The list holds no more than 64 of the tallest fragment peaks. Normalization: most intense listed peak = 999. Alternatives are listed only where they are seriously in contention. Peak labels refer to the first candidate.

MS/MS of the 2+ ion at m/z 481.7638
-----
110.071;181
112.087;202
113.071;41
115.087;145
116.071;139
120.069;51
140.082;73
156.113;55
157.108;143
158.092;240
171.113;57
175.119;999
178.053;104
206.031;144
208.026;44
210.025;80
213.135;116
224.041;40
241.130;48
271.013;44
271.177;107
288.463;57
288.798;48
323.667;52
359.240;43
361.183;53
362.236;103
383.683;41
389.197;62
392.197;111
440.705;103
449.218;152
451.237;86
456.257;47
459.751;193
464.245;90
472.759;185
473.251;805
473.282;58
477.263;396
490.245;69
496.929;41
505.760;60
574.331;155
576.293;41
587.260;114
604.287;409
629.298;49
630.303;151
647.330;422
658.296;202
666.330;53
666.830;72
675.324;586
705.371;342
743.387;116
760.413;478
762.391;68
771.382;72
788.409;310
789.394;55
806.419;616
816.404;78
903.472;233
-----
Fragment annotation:
m/z 175.119: y(1)
m/z 359.240: y(3)
m/z 473.282: y(4)
m/z 574.331: y(5)
m/z 705.371: y(6)
m/z 806.419: y(7)
m/z 389.197: b(3)
m/z 490.245: b(4)
m/z 604.287: b(5)
m/z 675.324: b(6)
m/z 788.409: b(7)
m/z 157.108: y(1)-H2O
m/z 158.092: y(1)-NH3
m/z 271.177: y(2)-NH3
m/z 456.257: y(4)-NH3
m/z 789.394: y(7)-NH3
m/z 241.130: b(2)-NH3
m/z 587.260: b(5)-NH3
m/z 658.296: b(6)-NH3
m/z 771.382: b(7)-NH3
m/z 576.293: a(5)
m/z 647.330: a(6)
m/z 760.413: a(7)
m/z 472.759: precursor-H2O^2+
m/z 473.251: precursor-NH3^2+
m/z 112.087: immonium R-NH3
Proposed peptides:
1) RTMTNALR	0.99
Modifications: none
Formula: C38H71N15O12S
Error: +0.3 ppm
Intensity explained: 65%
From protein: 26S proteasome non-ATPase regulatory subunit 3 (Psmd3, P14685)
Residues: 303-310
Taxon: Mus musculus
Order taken from the database: none

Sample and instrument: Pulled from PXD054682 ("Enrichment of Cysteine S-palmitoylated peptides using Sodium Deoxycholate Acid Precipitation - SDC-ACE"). The study covers Acyrthosiphon pisum and Mus musculus. Sample details: material: tissue membrane protein fraction (pooled TMT mix of six tissues); tmt channels: kidney, heart, brain, liver, brown adipose tissue, white adipose tissue (2 replicates each), tissue mixture; extract: SDC-ACE enriched de-palmitoylated peptides; method: TMTpro labelling, high pH RP fractionation, Orbitrap Exploris 480, HCD; fraction: high pH fraction 05. The digesting enzyme was trypsin. Spectra were acquired by HCD fragmentation.